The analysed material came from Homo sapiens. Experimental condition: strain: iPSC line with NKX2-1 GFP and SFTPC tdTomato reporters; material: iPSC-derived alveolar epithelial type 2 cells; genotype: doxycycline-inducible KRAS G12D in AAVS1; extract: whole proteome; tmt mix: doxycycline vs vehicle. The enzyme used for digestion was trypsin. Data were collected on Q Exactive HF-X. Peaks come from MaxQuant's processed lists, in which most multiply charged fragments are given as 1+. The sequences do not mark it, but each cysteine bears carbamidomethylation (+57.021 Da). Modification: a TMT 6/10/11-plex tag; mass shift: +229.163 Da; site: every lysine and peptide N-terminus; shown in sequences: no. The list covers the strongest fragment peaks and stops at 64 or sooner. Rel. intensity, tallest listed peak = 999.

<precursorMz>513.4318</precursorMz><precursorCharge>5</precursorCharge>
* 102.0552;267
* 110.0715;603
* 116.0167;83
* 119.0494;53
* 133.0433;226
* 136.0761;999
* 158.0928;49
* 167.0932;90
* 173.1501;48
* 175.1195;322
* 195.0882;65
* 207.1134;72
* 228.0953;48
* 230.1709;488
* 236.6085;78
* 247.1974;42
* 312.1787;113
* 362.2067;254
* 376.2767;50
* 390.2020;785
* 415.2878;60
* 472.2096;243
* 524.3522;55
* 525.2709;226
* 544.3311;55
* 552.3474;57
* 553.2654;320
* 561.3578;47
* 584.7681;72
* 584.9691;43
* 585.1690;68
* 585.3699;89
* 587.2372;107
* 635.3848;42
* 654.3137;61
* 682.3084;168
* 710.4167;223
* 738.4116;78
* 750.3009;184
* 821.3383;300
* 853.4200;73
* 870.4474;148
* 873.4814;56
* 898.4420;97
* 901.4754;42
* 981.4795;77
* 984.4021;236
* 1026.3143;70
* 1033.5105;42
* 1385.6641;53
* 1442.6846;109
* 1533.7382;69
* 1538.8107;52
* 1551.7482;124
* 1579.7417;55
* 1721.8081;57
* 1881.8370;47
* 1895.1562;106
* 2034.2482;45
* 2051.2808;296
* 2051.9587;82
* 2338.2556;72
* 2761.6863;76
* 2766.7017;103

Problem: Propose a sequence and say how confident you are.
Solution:
1. CYECGEKGHYAYDCHR, 99%

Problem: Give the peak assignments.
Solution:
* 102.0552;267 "imm(E)"
* 110.0715;603 "imm(H)"
* 116.0167;83 "unknown"
* 119.0494;53 "unknown"
* 133.0433;226 "imm(C(cam))"
* 136.0761;999 "imm(Y)"
* 158.0928;49 "y1-NH3"
* 167.0932;90 "int. GH-CO"
* 173.1501;48 "unknown"
* 175.1195;322 "y1"
* 195.0882;65 "int. GH"
* 207.1134;72 "unknown"
* 228.0953;48 "y3-NH3²⁺"
* 230.1709;488 "whole tag"
* 236.6085;78 "y3²⁺"
* 247.1974;42 "unknown"
* 312.1787;113 "y2"
* 362.2067;254 "a1"
* 376.2767;50 "unknown"
* 390.2020;785 "b1"
* 415.2878;60 "int. KG"
* 472.2096;243 "y3"
* 524.3522;55 "unknown"
* 525.2709;226 "a2"
* 544.3311;55 "int. GEK"
* 552.3474;57 "int. KGH"
* 553.2654;320 "b2"
* 561.3578;47 "unknown"
* 584.7681;72 "unknown"
* 584.9691;43 "unknown"
* 585.1690;68 "unknown"
* 585.3699;89 "unknown"
* 587.2372;107 "y4"
* 635.3848;42 "unknown"
* 654.3137;61 "a3"
* 682.3084;168 "b3"
* 710.4167;223 "unknown"
* 738.4116;78 "unknown"
* 750.3009;184 "y5"
* 821.3383;300 "y6"
* 853.4200;73 "unknown"
* 870.4474;148 "unknown"
* 873.4814;56 "unknown"
* 898.4420;97 "unknown"
* 901.4754;42 "unknown"
* 981.4795;77 "unknown"
* 984.4021;236 "y7"
* 1026.3143;70 "unknown"
* 1033.5105;42 "unknown"
* 1385.6641;53 "b7"
* 1442.6846;109 "b8"
* 1533.7382;69 "unknown"
* 1538.8107;52 "unknown"
* 1551.7482;124 "a9"
* 1579.7417;55 "b9"
* 1721.8081;57 "y12"
* 1881.8370;47 "y13"
* 1895.1562;106 "unknown"
* 2034.2482;45 "unknown"
* 2051.2808;296 "unknown"
* 2051.9587;82 "unknown"
* 2338.2556;72 "unknown"
* 2761.6863;76 "unknown"
* 2766.7017;103 "unknown"

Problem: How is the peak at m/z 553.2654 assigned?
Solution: The peak at m/z 553.2654 belongs to b2, i.e. the first 2 residues (CY), charge 1+.

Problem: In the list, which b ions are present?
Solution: b1, b2, b3, b7, b8 and b9.